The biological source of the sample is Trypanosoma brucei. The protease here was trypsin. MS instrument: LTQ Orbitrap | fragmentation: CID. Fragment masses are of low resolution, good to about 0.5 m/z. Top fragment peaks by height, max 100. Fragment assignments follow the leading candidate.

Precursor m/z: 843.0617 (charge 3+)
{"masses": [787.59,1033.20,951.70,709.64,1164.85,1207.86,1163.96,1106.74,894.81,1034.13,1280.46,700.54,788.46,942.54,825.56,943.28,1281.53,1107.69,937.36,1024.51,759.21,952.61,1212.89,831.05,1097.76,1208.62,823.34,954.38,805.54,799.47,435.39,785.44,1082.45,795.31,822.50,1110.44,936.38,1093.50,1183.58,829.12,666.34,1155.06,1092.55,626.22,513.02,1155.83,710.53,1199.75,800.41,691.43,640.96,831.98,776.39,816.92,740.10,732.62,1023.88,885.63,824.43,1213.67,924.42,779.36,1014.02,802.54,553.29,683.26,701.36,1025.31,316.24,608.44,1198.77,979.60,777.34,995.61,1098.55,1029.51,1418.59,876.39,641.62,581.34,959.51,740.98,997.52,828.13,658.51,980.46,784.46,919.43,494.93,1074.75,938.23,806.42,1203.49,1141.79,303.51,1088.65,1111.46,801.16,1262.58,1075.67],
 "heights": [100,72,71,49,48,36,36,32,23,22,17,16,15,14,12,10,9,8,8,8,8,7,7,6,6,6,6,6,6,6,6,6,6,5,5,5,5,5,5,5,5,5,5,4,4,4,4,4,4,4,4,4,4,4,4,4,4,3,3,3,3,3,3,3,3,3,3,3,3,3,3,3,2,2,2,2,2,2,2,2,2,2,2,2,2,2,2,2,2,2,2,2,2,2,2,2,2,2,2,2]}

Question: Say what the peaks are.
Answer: y4 (553.29), y5 +L (666.34), y6 +E (795.31), y7 +E (924.42), y9 +SA (1082.45), y10 +T (1183.58), y11 +P (1280.46), y11²⁺ (640.96), y12²⁺ +H (709.64), y14²⁺ +GV (787.59), y16²⁺ +TI (894.81), y17²⁺ +N (951.70), y18²⁺ +Y (1033.20), y19²⁺ +F (1106.74), y20²⁺ +D (1163.96), y21²⁺ +S (1207.86), b3 +ISD (316.24), b5 +FY (626.22), b8 +NTI (954.38), b10 +GV (1110.44), b15²⁺ (802.54), y12-H2O²⁺ (700.54), y17-H2O²⁺ (942.54), b7-H2O (823.34), b8-NH3 (937.36), b10-H2O (1092.55), b8-NH3 M+1 (938.23), b10 M+1 (1111.46), y11 M+1 (1281.53)

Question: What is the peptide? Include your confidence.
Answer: ISDFYNTIGVHPTSAEELC[+57.0215]SMR
Match confidence: secure, 99%
Could also be: nothing close

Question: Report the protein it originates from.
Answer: Trypanothione reductase (TPR, P39051), residues 451 to 472.

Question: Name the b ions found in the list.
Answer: b3, b5, b8, b10 and b15.

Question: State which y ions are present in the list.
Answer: y4, y5, y6, y7, y9, y10, y11, y12, y14, y16, y17, y18, y19, y20 and y21.